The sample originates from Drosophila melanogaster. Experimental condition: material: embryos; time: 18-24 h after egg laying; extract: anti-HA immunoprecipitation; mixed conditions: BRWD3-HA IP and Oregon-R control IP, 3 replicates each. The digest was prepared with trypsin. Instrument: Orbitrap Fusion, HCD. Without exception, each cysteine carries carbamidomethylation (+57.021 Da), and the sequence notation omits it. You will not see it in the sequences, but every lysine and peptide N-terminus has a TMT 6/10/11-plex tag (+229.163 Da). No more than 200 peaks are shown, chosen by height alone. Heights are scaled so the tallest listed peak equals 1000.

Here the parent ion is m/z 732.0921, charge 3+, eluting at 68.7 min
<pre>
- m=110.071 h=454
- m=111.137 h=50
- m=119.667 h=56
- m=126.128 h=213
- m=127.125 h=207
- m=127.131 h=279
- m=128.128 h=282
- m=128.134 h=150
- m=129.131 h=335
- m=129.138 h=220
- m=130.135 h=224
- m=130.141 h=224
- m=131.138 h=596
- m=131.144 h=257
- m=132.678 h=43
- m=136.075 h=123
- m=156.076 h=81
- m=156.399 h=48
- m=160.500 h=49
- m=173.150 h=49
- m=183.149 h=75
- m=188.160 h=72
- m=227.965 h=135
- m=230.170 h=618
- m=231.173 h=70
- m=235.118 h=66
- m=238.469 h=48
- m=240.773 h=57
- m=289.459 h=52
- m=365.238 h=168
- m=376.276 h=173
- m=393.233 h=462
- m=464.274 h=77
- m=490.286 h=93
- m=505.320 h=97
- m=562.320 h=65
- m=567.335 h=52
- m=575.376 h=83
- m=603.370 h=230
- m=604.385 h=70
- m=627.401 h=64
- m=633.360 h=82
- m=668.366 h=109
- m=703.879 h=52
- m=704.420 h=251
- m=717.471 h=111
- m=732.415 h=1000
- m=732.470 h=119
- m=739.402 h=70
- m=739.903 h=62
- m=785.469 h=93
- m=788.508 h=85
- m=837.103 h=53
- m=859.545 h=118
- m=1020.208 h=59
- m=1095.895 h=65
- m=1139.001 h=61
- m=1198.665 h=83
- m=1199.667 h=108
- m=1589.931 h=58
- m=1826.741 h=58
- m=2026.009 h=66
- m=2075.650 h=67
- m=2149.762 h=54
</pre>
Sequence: QGVLASLGQDHAALVEK
Match probability: 0.99
Chemical formula: C91[13C]8H166N24[15N]2O29; Precursor error: +1.0 ppm; From protein: 3'(2'),5'-bisphosphate nucleotidase 1 (Dmel\CG7789, Q9VAG9); Observed mass: 2193.254 Da; Order taken from the database: Q1-L4, A5-S6, L7-D10
Annotation:
110.071 immonium H
126.128 reporter ion
127.125 reporter ion
127.131 reporter ion
128.128 reporter ion
128.134 reporter ion
129.131 reporter ion
129.138 reporter ion
130.135 reporter ion
130.141 reporter ion
131.138 reporter ion
131.144 reporter ion
230.170 cleaved tag
231.173 cleaved tag 13C
376.276 y1+
490.286 y7-NH3++
505.320 y2+
604.385 y3+
627.401 b4+
668.366 b11++
703.879 b12++
717.471 y4+
739.402 b13++
739.903 b13++ 13C
785.469 b6+
788.508 y5+
859.545 y6+
1198.665 b10+
1199.667 b10+ 13C